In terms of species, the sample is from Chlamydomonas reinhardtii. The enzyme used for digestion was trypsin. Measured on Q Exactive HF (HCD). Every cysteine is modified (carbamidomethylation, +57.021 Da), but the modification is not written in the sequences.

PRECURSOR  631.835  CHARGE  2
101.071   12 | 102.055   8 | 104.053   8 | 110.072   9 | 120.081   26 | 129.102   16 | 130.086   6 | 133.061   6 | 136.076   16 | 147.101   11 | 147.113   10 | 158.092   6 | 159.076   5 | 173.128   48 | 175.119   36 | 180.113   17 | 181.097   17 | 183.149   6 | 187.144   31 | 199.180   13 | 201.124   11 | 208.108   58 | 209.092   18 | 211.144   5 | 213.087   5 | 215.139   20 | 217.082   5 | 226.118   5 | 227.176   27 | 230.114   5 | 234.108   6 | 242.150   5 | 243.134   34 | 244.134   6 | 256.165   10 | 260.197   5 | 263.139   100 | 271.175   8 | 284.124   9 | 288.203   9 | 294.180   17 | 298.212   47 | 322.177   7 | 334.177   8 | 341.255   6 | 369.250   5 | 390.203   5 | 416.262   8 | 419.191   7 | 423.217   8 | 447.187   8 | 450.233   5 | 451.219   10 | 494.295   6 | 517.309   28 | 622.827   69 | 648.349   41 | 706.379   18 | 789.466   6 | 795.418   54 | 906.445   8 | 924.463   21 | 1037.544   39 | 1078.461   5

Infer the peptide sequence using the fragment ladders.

The precursor ion (m/z 631.835, charge 2+) has a neutral mass of 1261.655 Da.

From a start of water plus a proton (19.018), the y ions read from the C-terminal end:
y1 175.119: +156.101 = R
y2 288.203: +113.084 = L/I
y3 416.262: +128.059 = Q
y4 517.309: +101.047 = T
y5 648.349: +131.040 = M
y6 795.418: +147.069 = F
y7 924.463: +129.045 = E
y8 1037.544: +113.081 = L/I
MH+ - last y ion: 225.12 = possibly P + Q (order not shown)

From these steps alone: [225.12]LEFMTQLR. Mass does not tell L from I, so L stands for either.

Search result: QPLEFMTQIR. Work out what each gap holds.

Gap 225.12 -> QP (225.111)
Total: 1261.649 Da calculated, 1261.655 Da from the precursor.

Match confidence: very high, 99%
Assignments: 175.119: y1 +R | 288.203: y2 +I | 416.262: y3 +Q | 517.309: y4 +T | 648.349: y5 +M | 795.418: y6 +F | 924.463: y7 +E | 1037.544: y8 +L | 226.118: b2 +QP | 158.092: y1-17 | 271.175: y2-17 | 906.445: y7-18 | 208.108: b2-18 | 209.092: b2-17 | 322.177: b3-17 | 450.233: b4-18 | 451.219: b4-17 | 101.071: a1 | 622.827: prec-18^2 | 183.149: internal-PL-28 | 211.144: internal-PL | 215.139: internal-LE-28 | 230.114: internal-TQ | 242.150: internal-QI | 243.134: internal-LE | 390.203: internal-LEF | 102.055: E immonium | 104.053: M immonium | 120.081: F immonium